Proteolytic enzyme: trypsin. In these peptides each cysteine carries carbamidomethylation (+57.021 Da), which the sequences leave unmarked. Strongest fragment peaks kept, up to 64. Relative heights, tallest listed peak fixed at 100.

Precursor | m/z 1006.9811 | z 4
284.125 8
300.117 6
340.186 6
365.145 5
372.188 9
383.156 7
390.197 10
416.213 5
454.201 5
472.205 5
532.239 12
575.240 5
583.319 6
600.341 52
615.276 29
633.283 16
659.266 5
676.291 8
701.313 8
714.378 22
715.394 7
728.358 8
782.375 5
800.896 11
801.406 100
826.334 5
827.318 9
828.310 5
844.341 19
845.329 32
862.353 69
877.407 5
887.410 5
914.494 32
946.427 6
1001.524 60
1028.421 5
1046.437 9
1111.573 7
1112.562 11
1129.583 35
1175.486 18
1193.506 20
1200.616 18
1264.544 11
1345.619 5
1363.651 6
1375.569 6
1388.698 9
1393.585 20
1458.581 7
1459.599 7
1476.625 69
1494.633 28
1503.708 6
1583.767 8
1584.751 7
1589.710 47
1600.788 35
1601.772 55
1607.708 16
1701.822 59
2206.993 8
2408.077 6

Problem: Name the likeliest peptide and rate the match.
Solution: TQGSSNTGEPSFAETIMSALNTVTPDSTAQSISNPLENK, probability 99%

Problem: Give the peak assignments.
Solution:
390.197  y3+
600.341  y5+
714.378  y6+
801.406  y7+
914.494  y8+
1001.524  y9+
1129.583  y10+
1200.616  y11+
1388.698  y13+
1600.788  y15+
800.896  y15++
1701.822  y16+
575.240  b6+
676.291  b7+
862.353  b9+
1046.437  b11+
1193.506  b12+
1264.544  b13+
1393.585  b14+
1494.633  b15+
1607.708  b16+
372.188  y3-H2O+
1111.573  y10-H2O+
1112.562  y10-NH3+
1583.767  y15-NH3+
659.266  b7-NH3+
844.341  b9-H2O+
845.329  b9-NH3+
1028.421  b11-H2O+
1175.486  b12-H2O+
1375.569  b14-H2O+
1476.625  b15-H2O+
1589.710  b16-H2O+
2206.993  b22-H2O+
2408.077  b24-NH3+
284.125  internal GEP
300.117  internal PDS
340.186  internal PLE
416.213  internal NTVT
472.205  internal PDSTA
532.239  internal PSFAE
633.283  internal PSFAET

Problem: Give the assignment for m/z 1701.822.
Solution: What appears at m/z 1701.822 is y16+, namely the last 16 residues (TPDSTAQSISNPLENK), charge 1+.

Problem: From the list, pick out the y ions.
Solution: y3, y5, y6, y7, y8, y9, y10, y11, y13, y15 and y16.

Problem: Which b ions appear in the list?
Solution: b6, b7, b9, b11, b12, b13, b14, b15 and b16.

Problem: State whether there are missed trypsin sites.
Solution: None.